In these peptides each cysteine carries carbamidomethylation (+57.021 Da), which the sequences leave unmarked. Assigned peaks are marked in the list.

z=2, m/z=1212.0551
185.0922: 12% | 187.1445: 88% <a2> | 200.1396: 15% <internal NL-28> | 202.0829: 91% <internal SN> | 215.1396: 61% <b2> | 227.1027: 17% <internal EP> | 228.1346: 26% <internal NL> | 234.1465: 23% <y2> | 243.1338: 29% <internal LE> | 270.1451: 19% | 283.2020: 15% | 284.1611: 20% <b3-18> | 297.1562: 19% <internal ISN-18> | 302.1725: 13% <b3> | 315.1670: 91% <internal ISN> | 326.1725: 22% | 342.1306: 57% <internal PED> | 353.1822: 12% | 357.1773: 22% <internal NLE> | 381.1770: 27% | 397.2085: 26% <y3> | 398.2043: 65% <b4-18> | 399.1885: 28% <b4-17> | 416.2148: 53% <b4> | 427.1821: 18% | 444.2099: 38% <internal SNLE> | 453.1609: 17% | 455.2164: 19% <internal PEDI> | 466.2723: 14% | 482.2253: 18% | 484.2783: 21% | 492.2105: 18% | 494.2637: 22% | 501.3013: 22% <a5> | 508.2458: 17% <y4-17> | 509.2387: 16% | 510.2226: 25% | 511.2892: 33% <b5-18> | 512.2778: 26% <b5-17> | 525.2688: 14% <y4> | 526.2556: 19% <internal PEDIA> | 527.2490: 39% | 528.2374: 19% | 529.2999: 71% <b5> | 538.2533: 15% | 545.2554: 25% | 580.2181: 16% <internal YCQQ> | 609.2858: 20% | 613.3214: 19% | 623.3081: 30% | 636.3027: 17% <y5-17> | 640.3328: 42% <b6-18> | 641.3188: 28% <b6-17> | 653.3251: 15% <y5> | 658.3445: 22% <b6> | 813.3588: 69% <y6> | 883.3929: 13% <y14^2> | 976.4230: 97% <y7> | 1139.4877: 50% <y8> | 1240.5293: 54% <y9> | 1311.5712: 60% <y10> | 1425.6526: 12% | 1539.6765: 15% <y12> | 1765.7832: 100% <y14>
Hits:
- TISNLEPEDIATYYCQQYSK: very strong
Modifications: only the fixed ones
Molecular formula: C106H159N25O38S
Intensity explained: 78%
Bonds covered: 15 of 19
Neutral mass: 2422.096 Da
Peptide ends: one end was not made by the enzyme
Order not shown by the fragments: T1-I2, P7-E8, D9-I10, S19-K20

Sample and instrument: Peptides were produced with trypsin as the protease. MS instrument: Q Exactive HF | fragmentation: HCD.